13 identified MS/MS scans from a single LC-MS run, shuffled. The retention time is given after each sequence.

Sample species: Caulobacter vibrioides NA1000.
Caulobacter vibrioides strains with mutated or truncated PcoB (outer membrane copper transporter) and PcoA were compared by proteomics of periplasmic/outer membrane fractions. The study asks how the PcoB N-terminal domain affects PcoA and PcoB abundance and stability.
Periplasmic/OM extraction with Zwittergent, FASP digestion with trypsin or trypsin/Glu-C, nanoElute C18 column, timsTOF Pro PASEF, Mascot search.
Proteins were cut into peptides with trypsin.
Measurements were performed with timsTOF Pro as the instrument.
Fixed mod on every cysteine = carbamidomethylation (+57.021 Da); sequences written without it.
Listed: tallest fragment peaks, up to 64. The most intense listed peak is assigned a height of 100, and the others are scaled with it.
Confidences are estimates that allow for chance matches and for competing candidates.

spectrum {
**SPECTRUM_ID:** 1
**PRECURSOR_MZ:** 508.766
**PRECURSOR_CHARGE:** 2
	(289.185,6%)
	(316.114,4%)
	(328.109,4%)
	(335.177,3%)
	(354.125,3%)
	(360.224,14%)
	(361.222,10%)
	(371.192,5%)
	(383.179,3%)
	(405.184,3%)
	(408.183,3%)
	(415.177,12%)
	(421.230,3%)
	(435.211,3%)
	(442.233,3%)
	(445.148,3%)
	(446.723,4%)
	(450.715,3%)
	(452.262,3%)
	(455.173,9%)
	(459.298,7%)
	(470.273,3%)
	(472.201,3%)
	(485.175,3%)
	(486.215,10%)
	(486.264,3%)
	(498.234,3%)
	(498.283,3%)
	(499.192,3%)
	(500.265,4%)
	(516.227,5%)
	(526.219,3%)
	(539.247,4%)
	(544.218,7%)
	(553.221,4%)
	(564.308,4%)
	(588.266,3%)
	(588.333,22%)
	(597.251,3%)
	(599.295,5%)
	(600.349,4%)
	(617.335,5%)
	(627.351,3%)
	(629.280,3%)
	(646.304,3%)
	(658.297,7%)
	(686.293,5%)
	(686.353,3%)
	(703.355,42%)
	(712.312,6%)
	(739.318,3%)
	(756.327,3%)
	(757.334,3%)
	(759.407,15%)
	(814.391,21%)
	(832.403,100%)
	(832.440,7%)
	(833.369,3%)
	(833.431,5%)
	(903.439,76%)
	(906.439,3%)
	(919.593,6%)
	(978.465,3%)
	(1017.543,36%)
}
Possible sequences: {"LAEDQ(+0.98)VAAAK": 0.99}
Fragment matches: y8 (832.403), y9 (903.439), y7 (703.355), y6 (588.333), y8-H2O (814.391), y4 (360.224), y5 (459.298), y3 (289.185), internal Q(+0.98)VAA (371.192), internal AED (316.114)
Eluted at 18.4 min

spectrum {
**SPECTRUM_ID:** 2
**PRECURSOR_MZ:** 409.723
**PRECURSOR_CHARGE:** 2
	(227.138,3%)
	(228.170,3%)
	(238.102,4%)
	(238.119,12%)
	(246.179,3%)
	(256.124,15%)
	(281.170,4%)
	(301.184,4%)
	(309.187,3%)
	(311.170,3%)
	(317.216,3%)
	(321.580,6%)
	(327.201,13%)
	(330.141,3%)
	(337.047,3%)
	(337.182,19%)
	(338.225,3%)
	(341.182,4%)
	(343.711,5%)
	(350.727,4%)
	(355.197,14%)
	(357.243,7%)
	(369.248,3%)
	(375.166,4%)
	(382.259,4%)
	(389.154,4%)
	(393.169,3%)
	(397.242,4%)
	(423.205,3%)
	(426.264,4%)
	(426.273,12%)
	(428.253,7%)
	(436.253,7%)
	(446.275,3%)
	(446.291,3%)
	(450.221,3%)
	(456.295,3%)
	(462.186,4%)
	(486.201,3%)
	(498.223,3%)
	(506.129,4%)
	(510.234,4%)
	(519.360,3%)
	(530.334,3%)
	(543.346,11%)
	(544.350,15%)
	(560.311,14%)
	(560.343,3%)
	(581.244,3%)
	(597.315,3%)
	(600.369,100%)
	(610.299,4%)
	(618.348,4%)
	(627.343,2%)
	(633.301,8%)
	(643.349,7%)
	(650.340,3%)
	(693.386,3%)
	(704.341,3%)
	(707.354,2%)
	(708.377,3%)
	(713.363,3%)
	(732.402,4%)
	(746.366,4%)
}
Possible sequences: {"SMGPTVVK": 0.95}
Fragment matches: y6 (600.369), internal GPTV (355.197), y5 (543.346), internal PTVV (397.242), y2 (246.179), y2-H2O (228.170), y4 (446.291)
Eluted at 20.4 min

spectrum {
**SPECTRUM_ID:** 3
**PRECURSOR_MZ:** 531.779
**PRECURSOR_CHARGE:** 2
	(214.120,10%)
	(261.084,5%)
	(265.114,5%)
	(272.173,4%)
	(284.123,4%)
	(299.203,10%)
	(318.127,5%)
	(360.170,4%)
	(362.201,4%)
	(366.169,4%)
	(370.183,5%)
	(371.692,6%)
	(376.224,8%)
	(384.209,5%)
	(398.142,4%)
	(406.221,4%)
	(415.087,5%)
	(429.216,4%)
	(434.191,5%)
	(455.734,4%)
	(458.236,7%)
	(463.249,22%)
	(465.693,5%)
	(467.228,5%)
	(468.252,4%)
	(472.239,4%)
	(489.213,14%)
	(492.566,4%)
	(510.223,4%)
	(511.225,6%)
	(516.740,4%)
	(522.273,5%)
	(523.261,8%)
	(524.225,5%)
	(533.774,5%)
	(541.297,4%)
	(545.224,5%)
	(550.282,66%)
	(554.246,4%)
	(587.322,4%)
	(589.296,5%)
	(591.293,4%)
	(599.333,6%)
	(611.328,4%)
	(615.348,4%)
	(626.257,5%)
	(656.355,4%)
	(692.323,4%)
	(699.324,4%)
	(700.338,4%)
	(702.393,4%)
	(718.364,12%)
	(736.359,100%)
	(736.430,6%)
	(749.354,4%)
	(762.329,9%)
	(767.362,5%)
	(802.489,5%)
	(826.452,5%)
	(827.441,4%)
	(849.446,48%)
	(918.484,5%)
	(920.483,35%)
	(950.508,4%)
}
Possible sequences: {"AAAIWSSQTK": 0.99}
Fragment matches: y6 (736.359), y5 (550.282), y7 (849.446), y8 (920.483), y4 (463.249), y6-H2O (718.364), b3 (214.120), parent-NH3^2+ (523.261), y3 (376.224), internal AIWS (458.236), y6-NH3^2+ (360.170)
Eluted at 23.7 min

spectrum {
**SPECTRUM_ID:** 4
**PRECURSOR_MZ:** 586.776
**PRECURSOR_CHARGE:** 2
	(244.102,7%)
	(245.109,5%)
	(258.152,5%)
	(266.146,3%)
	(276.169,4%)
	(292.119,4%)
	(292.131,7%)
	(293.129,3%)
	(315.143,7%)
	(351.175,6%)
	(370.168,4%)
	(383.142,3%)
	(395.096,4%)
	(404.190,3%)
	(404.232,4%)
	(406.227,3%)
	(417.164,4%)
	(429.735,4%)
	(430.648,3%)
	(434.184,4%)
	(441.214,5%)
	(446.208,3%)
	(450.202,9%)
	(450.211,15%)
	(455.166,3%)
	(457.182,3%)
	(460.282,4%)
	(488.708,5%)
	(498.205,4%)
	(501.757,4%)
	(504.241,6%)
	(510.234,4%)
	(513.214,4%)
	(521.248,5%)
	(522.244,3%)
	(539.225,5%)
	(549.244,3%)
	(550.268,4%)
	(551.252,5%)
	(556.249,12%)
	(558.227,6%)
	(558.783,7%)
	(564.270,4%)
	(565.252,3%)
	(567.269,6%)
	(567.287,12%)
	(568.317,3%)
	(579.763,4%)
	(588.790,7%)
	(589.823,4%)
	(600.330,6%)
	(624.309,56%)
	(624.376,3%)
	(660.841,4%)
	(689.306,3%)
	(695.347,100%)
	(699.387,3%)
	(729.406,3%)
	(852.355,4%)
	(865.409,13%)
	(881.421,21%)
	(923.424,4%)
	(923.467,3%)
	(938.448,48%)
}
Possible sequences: {"AYGWAGYQTR": 0.99}
Fragment matches: y6 (695.347), y5 (624.309), y8 (938.448), y7 (881.421), y4 (567.287), internal GWA (315.143), b3 (292.131), y7^2+ (441.214), a5 (521.248), y9^2+ (551.252), y2-H2O (258.152), y4-NH3 (550.268), y2 (276.169), y3 (404.232), b5 (549.244)
Eluted at 25.9 min

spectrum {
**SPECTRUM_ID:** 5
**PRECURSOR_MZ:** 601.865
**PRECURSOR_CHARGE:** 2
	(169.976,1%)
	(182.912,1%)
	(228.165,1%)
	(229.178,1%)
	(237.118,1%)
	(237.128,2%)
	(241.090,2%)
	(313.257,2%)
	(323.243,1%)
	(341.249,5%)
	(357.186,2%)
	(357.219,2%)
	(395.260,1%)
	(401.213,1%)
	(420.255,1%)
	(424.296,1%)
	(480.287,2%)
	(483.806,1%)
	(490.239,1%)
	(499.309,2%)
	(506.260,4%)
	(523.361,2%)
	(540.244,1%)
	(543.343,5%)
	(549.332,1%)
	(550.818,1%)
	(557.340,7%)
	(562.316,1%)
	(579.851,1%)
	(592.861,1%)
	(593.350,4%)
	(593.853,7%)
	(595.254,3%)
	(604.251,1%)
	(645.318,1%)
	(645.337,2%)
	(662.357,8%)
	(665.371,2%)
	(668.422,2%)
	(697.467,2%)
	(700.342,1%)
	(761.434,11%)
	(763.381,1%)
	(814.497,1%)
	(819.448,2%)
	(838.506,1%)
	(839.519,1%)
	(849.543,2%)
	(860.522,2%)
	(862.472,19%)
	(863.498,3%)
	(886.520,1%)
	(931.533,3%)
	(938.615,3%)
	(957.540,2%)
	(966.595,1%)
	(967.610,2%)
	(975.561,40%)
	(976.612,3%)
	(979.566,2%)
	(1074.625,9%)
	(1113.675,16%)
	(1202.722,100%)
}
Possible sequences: {"KVITVRPTAFA": 0.99}
Fragment matches: parent (1202.722), y9 (975.561), y8 (862.472), b10 (1113.675), y7 (761.434), y10 (1074.625), y6 (662.357), b10^2+ (557.340), b3 (341.249), y5 (506.260), parent-NH3^2+ (593.350), a9 (938.615), b6 (697.467), y6-NH3 (645.337), a3 (313.257), y2 (237.128), b5-H2O (523.361), y9-H2O (957.540), b3-H2O (323.243), b2 (228.165), b9^2+ (483.806), b4-H2O (424.296), b9 (966.595), parent-H2O^2+ (592.861)
Eluted at 27.7 min

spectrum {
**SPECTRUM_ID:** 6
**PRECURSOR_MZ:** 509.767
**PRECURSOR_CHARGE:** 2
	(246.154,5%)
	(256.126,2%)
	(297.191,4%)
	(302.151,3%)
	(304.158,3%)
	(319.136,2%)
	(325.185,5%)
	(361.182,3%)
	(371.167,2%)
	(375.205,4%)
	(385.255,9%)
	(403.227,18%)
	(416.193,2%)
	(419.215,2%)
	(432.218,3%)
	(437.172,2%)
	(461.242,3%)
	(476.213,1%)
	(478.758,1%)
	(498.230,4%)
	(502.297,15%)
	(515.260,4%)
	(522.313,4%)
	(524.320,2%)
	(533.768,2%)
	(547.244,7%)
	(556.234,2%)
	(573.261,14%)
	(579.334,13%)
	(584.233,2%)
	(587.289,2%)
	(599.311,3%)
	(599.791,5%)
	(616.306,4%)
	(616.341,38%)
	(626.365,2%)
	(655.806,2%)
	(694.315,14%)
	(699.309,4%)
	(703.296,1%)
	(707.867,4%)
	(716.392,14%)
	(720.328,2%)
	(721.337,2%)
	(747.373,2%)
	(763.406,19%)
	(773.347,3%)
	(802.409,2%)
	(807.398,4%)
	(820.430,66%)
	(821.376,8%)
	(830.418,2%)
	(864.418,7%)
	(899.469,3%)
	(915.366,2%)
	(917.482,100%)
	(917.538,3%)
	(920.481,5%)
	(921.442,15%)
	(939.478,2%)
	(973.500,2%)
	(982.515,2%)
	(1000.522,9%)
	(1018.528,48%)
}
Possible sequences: {"TPGFNVVER": 0.99}
Fragment matches: y8 (917.482), y7 (820.430), parent (1018.528), y5 (616.341), y6 (763.406), y3 (403.227), y4 (502.297), internal PGFNV (515.260), b6 (616.306), y2 (304.158), y8-H2O (899.469), internal PGF (302.151), y5-NH3 (599.311), internal PGFN (416.193), internal GFN (319.136), y7-H2O (802.409), b3 (256.126)
Eluted at 26.5 min

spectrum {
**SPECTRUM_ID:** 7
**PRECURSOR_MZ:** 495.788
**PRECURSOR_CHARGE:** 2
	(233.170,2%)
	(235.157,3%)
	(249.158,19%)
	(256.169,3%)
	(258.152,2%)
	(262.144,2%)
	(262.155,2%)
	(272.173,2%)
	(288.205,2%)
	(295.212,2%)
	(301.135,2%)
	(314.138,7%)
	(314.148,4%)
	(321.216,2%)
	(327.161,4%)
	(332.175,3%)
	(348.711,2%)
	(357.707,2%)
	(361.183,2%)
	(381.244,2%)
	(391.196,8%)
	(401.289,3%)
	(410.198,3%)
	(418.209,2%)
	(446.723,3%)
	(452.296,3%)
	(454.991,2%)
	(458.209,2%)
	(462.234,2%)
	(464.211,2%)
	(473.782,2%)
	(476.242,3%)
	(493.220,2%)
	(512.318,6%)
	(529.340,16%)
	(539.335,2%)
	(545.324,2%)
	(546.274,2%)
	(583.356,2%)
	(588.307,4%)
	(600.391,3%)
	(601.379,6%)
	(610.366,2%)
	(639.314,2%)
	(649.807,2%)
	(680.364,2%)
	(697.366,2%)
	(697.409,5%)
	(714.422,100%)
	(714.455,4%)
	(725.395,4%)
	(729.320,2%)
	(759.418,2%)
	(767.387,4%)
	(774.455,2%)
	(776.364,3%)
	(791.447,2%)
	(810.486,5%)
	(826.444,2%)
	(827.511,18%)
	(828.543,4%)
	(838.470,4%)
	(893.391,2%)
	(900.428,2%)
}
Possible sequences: {"YLNAQILR": 0.99}
Fragment matches: y6 (714.422), a2 (249.158), y7 (827.511), y4 (529.340), b3 (391.196), y4-NH3 (512.318), y7-NH3 (810.486), y6-NH3 (697.409), internal NAQ (314.148), y3 (401.289), y5 (600.391), b4 (462.234), y5-NH3 (583.356), y2 (288.205)
Eluted at 30.1 min

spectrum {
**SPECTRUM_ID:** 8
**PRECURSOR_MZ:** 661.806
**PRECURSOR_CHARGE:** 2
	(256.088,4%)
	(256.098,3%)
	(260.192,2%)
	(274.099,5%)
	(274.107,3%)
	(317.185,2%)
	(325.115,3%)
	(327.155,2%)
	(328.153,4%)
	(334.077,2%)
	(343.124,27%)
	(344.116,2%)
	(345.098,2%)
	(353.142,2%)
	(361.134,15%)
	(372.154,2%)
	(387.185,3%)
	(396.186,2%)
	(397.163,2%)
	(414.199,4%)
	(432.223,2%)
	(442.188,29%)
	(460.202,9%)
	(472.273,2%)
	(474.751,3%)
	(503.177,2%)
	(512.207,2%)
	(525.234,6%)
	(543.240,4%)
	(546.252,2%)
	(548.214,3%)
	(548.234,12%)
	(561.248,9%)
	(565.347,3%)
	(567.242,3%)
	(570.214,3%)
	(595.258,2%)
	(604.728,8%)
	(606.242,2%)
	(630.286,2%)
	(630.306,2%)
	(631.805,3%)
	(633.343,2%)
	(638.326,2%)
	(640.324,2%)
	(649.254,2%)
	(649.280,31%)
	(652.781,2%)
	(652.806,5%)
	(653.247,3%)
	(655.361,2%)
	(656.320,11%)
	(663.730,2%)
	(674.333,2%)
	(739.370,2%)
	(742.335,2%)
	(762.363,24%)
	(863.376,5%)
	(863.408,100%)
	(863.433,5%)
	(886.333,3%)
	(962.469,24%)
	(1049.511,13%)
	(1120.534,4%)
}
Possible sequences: {"DSASVTITDDNGK": 0.99}
Fragment matches: y8 (863.408), y6 (649.280), b5-H2O (442.188), b4-H2O (343.124), y9 (962.469), y7 (762.363), b4 (361.134), y10 (1049.511), y5 (548.234), b7-H2O (656.320), b6 (561.248), b5 (460.202), parent-H2O^2+ (652.806), b3-H2O (256.088), y11 (1120.534), b6-H2O (543.240), b3 (274.107), b7 (674.333)
Eluted at 19.1 min

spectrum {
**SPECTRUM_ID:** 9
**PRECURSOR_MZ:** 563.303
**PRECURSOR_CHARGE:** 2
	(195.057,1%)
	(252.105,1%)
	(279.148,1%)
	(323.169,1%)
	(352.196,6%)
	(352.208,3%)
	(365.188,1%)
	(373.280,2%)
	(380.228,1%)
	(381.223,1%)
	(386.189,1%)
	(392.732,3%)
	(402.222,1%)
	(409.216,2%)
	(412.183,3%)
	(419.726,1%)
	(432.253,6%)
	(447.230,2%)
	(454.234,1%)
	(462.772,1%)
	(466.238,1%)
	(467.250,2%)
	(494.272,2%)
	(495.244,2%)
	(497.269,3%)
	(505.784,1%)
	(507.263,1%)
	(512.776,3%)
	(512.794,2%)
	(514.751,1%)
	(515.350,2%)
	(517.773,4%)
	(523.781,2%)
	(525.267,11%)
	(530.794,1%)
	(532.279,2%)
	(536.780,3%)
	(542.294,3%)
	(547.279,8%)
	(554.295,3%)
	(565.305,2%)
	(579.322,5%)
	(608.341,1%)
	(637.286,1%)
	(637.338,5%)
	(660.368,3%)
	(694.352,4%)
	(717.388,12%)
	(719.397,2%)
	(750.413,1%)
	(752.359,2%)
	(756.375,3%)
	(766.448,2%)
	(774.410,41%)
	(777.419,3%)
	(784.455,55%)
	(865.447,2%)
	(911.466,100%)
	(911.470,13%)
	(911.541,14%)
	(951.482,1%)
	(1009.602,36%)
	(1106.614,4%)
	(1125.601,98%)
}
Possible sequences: {"TIHGGLDSIGR": 0.99}
Fragment matches: parent (1125.601), y8 (774.410), y9 (911.470), y7 (717.388), y5 (547.279), b3 (352.196), y4 (432.253), b6 (579.322), b7 (694.352), y6 (660.368), y10^2+ (512.776), parent-H2O^2+ (554.295), y9-H2O^2+ (447.230), b4 (409.216), a4 (381.223), b5 (466.238), b10 (951.482)
Eluted at 22.2 min

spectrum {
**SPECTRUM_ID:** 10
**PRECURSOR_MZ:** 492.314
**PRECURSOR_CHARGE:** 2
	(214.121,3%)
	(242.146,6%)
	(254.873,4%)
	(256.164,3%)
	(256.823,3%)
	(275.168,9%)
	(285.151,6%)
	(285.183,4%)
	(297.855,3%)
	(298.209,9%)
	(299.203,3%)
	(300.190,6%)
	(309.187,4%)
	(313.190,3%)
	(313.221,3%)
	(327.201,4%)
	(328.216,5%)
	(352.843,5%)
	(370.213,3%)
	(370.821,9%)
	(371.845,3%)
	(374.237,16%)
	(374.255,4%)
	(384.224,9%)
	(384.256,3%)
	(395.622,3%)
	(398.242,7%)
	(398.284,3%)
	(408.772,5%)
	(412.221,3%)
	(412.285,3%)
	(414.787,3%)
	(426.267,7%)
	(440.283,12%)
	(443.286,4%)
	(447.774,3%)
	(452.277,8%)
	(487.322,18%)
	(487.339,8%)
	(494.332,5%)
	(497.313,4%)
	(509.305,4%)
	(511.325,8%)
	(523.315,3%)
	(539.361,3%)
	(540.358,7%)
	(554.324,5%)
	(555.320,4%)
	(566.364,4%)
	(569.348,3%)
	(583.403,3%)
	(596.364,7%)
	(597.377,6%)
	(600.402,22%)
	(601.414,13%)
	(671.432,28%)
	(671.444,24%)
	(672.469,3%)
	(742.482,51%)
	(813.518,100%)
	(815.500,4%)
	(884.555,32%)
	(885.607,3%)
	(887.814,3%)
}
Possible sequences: {"VAAAALLVGAK": 0.99}
Fragment matches: y9 (813.518), y8 (742.482), y10 (884.555), y7 (671.444), y6 (600.402), y5 (487.322), y4 (374.237), y3 (275.168), b5 (384.224), b3 (242.146), b6 (497.313), internal AAAL (327.201), internal AAL (256.164), b4 (313.190)
Eluted at 33.5 min

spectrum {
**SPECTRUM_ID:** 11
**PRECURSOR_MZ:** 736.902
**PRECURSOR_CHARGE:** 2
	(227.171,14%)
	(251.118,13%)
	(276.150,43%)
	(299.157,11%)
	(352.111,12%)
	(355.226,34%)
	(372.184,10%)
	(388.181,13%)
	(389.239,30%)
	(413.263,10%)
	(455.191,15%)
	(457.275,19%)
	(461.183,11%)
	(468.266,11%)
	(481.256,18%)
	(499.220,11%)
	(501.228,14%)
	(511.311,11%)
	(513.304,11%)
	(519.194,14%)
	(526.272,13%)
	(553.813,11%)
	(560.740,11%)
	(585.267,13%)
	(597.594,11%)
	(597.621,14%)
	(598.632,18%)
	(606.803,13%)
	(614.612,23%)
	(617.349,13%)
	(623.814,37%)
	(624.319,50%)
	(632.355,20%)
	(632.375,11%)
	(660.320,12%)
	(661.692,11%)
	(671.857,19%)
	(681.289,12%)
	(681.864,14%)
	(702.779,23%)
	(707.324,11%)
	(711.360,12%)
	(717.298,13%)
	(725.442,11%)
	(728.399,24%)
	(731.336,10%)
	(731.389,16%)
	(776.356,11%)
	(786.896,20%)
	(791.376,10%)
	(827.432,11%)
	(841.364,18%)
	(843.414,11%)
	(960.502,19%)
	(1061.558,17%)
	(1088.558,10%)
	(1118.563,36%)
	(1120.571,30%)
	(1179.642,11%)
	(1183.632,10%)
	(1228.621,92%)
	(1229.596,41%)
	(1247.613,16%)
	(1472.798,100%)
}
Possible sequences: {"LLQGTTQNDLIKE": 0.99}
Fragment matches: parent (1472.798), y11-H2O (1228.621), y11^2+ 13C (624.319), y2 (276.150), y11-NH3 (1229.596), y11^2+ (623.814), y10 (1118.563), y3 (389.239), parent-NH3^2+ (728.399), y8 (960.502), y12-NH3^2+ (671.857), y9 (1061.558), y6 (731.389), b2 (227.171), y5 (617.349), internal QGTT (388.181), b5 (513.304), b11-H2O (1179.642)
Eluted at 28.5 min

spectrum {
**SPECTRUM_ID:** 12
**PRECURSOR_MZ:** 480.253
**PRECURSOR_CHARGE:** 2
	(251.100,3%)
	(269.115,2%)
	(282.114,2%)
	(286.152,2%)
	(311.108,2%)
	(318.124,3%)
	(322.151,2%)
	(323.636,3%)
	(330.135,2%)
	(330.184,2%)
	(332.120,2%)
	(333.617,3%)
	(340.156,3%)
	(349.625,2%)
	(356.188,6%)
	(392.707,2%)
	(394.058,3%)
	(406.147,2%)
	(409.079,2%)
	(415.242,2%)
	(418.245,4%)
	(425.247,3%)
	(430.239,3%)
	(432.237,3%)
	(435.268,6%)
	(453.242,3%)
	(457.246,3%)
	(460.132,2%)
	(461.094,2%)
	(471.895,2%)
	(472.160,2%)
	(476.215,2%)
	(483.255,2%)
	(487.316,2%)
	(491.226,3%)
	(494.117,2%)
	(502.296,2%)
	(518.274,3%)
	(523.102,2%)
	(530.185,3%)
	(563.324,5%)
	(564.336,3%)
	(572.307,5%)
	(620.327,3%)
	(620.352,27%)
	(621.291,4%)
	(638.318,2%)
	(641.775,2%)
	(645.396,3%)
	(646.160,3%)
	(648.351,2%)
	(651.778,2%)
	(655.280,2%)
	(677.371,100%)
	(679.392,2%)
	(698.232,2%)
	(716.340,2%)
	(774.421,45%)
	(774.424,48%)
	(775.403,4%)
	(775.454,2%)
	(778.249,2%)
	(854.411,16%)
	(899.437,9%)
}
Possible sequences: {"ANPGGGALFR": 0.99}
Fragment matches: y7 (677.371), y8 (774.424), y6 (620.352), y3 (435.268), y5 (563.324), y3-NH3 (418.245), b8-NH3 (621.291), b8-H2O (620.327), b4 (340.156), internal PGGGAL (453.242), b4-H2O (322.151), b8 (638.318)
Eluted at 25.4 min

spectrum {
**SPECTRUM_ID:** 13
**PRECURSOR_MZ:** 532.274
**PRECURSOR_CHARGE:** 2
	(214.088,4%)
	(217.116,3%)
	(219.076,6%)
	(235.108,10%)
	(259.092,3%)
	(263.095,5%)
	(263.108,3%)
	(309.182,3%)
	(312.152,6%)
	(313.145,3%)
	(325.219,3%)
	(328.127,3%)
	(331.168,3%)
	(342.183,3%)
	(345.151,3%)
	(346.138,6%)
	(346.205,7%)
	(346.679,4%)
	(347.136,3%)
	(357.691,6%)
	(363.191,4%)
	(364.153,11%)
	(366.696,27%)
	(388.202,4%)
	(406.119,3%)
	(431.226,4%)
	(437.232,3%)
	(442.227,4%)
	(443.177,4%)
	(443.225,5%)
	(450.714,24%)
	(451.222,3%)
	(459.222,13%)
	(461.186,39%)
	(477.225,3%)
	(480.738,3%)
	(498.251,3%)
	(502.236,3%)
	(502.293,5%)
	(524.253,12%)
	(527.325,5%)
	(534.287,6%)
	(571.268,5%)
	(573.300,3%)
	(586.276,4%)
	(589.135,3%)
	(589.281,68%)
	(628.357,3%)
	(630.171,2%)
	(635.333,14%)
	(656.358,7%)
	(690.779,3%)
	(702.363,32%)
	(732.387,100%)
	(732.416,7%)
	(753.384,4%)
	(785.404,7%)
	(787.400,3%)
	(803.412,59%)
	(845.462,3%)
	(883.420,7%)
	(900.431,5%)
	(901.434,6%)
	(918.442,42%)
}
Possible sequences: {"SMIPTSTGAAK": 0.98}
Fragment matches: y8 (732.387), y8^2+ (366.696), y7 (635.333), y4 (346.205), y8-H2O^2+ (357.691), b2 (219.076), y6 (534.287), y9 (845.462), internal MIP (342.183)
Eluted at 22.1 min